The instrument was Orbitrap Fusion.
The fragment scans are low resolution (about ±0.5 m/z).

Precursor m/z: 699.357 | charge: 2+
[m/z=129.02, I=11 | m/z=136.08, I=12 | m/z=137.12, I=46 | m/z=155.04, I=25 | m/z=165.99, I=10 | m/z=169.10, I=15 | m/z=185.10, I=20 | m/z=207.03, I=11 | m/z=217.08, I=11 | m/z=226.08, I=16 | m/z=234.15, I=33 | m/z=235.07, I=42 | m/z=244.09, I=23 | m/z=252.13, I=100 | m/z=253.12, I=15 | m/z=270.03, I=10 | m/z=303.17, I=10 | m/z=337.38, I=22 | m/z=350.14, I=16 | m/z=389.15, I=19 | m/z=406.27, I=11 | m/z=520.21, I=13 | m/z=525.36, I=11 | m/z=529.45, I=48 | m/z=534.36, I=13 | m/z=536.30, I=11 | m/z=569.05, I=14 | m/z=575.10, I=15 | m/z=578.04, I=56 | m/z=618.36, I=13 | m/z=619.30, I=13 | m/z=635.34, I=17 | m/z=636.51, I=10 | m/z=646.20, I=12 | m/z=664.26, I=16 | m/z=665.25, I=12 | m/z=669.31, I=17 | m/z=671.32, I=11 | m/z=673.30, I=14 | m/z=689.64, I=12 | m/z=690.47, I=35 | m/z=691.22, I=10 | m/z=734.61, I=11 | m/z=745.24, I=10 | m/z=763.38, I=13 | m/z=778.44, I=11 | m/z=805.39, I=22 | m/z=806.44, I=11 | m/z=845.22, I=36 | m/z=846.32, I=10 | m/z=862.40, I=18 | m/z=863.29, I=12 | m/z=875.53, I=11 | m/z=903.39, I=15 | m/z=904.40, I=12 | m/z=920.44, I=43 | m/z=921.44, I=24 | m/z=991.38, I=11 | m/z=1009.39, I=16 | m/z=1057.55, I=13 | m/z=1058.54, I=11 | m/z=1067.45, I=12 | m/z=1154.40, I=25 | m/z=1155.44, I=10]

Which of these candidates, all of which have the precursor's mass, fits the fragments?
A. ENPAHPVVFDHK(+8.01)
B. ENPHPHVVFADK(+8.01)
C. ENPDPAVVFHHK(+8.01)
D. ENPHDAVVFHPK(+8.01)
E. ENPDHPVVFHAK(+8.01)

D fits best.

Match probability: 99%
Fragment annotation: 155.04 = y1+ | 252.13 = y2+ | 389.15 = y3+ | 536.30 = y4+ | 635.34 = y5+ | 805.39 = y7+ | 920.44 = y8+ | 1057.55 = y9+ | 529.45 = y9++ | 578.04 = y10++ | 244.09 = b2+ | 664.26 = b6+ | 763.38 = b7+ | 862.40 = b8+ | 1009.39 = b9+ | 137.12 = y1-H2O+ | 234.15 = y2-H2O+ | 235.07 = y2-NH3+ | 903.39 = y8-NH3+ | 226.08 = b2-H2O+ | 575.10 = b5-H2O+ | 646.20 = b6-H2O+ | 745.24 = b7-H2O+ | 991.38 = b9-H2O+ | 690.47 = prec-H2O++ | 806.44 = y7+ iso1 | 863.29 = b8+ iso1 | 921.44 = y8+ iso1 | 1058.54 = y9+ iso1